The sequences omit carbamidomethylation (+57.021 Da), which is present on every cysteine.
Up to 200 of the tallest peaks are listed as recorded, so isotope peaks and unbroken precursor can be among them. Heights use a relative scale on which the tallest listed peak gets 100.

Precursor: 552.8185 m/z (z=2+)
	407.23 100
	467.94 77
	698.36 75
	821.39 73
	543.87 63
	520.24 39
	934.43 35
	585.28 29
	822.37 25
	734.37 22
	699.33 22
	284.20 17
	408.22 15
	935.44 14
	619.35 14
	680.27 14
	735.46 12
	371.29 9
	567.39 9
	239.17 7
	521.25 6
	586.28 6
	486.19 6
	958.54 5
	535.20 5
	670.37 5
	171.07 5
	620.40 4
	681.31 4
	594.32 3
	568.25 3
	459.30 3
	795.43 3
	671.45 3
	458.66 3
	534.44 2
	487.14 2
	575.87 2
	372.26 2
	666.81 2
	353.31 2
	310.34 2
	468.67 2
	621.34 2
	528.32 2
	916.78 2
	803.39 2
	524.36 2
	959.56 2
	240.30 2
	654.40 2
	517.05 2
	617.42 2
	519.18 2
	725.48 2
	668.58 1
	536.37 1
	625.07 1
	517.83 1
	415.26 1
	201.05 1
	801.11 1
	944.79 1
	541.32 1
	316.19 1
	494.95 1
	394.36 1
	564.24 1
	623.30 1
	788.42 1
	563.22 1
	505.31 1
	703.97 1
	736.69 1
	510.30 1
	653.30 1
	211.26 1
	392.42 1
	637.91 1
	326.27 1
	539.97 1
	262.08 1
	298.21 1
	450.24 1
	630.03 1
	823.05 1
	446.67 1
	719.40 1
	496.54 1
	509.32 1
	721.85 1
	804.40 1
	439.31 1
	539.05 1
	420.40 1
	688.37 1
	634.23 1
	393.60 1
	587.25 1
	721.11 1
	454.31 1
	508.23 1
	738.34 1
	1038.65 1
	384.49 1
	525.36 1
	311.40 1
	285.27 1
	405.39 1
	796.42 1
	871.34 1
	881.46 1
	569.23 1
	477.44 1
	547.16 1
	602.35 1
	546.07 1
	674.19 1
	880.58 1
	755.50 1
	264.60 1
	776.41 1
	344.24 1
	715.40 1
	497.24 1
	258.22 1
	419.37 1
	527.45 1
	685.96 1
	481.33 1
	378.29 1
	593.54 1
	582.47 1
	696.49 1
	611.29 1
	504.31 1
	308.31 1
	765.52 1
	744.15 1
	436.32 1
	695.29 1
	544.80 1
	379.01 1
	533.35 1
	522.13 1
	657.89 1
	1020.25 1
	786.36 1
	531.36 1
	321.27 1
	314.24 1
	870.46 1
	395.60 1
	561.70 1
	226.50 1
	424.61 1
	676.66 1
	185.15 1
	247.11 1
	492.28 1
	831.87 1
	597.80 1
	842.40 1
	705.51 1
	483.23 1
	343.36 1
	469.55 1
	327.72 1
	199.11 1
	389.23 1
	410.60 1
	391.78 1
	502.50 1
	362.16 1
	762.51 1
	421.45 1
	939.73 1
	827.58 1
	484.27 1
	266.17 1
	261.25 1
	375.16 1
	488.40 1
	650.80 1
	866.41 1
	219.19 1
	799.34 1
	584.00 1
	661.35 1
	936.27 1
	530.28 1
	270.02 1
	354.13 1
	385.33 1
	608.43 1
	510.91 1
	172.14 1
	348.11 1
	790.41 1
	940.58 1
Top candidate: GLLSDVLPYK - firm
Mods: none | Elemental formula: C52H85N11O15 | Theoretical neutral mass: 1103.6227 Da | Precursor error: -0.2 ppm | Backbone bonds with an ion: 8 of 9 | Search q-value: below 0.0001 | Measured neutral mass: 1103.622 Da
Annotated peaks:
171.07  b2
284.20  b3
371.29  b4
372.26  b4 M+1
407.23  y3
408.22  y3 M+1
467.94  y8++
486.19  b5
487.14  b5 M+1
520.24  y4
521.25  y4 M+1
543.87  precursor-H2O++
567.39  b6-H2O
568.25  b6-H2O M+1
585.28  b6
586.28  b6 M+1
619.35  y5
620.40  y5 M+1
670.37  a7
680.27  b7-H2O
681.31  b7-H2O M+1
698.36  b7
699.33  b7 M+1
734.37  y6
735.46  y6 M+1
795.43  b8
796.42  b8 M+1
821.39  y7
822.37  y7 M+1
934.43  y8
935.44  y8 M+1
958.54  b9
959.56  b9 M+1

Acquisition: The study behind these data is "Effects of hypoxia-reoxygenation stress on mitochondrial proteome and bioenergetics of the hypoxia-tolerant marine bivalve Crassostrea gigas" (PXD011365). Taxon: Magallana gigas. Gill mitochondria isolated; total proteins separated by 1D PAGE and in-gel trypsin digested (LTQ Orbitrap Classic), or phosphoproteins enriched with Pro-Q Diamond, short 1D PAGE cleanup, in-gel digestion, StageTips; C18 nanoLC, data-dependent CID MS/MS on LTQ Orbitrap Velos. Experimental condition: material: gill mitochondria; extract: phosphoprotein-enriched mitochondrial proteins. Protease: trypsin. MS2 resolution: low (0.5 m/z tolerance).